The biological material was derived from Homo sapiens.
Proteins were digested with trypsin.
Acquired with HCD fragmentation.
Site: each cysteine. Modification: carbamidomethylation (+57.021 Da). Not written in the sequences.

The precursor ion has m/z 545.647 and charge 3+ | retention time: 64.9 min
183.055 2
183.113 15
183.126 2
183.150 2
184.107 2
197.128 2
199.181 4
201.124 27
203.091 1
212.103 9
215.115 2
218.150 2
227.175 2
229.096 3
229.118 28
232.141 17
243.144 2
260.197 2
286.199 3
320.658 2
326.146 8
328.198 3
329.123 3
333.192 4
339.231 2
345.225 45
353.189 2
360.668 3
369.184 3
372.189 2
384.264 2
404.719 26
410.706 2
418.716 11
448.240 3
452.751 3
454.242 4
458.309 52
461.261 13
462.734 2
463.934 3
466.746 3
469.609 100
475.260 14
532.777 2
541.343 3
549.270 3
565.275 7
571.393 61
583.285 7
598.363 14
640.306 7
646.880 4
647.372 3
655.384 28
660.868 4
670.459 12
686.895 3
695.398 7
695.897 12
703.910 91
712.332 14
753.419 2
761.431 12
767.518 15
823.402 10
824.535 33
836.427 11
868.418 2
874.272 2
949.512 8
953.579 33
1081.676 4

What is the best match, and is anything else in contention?
- LDPNNKEGPVLILGR, 99%

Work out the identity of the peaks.
internal PN-CO 184.107, internal PV 197.128, internal LI-CO 199.181, a2 201.124, internal PN 212.103, y2-NH3 215.115, internal LI 227.175, internal NN 229.096, b2 229.118, y2 232.141, internal NK 243.144, y5 2+ 286.199, internal PNN 326.146, y3-NH3 328.198, y3 345.225, internal NKE 372.189, y7 2+ 384.264, internal PNNK 454.242, y4 458.309, y13 3+ 469.609, b10 2+ 532.777, y10 2+ 541.343, y5 571.393, internal PNNKE 583.285, y11 2+ 598.363, internal PNNKEG 640.306, y12 2+ 655.384, y6 670.459, y13-NH3 2+ 695.398, y13 2+ 703.910, y14 2+ 761.431, y7 767.518, y8 824.535, b8 868.418, y9 953.579, y10 1081.676